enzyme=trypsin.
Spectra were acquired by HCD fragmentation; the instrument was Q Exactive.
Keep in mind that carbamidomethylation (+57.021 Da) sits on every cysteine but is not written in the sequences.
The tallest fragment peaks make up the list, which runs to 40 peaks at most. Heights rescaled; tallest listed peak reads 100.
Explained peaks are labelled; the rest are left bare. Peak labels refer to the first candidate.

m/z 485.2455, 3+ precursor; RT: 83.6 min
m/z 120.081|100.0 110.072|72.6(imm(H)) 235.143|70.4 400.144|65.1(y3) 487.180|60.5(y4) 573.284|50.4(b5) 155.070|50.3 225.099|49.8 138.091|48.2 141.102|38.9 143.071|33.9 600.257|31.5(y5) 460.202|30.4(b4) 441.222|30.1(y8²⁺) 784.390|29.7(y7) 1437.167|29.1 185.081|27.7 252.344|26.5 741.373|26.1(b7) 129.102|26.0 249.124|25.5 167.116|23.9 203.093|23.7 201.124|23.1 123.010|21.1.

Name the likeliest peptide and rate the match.
KDDTIPAILSHN(+0.98)E - 90%

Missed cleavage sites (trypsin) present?
Yes: after K1 (1 in all).